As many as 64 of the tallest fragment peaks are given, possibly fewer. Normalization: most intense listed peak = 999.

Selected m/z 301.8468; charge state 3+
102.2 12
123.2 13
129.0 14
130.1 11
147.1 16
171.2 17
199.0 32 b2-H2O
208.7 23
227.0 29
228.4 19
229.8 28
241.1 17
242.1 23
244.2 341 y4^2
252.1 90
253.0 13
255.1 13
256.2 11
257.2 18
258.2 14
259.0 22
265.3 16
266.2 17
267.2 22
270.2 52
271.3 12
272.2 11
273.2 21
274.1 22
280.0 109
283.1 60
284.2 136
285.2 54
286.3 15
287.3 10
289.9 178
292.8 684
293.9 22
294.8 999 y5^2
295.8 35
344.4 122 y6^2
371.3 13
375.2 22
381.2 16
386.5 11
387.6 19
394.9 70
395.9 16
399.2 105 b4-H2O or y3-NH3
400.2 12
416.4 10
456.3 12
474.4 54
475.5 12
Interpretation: ESVTALKR
Confidence: high, 99%
Elemental formula: C38H70N12O13; Calculated monoisotopic mass: 902.5185 Da; Precursor error: +0.0 ppm; Bonds covered: 3 of 7; Precursor neutral mass: 902.519 Da

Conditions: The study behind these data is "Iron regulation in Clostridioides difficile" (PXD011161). Species sampled: Clostridioides difficile 050-P50-2011. Sample details: material: cells (cytoplasmic proteome); genotype: wild type; treatment: high iron; dose: 15 µM iron; time: exponential growth phase; medium: Clostridium difficile minimal medium (CDMM). Proteins were cut into peptides with trypsin. Acquired on LTQ Orbitrap Elite with CID. The fragment scans are low resolution (about ±0.5 m/z).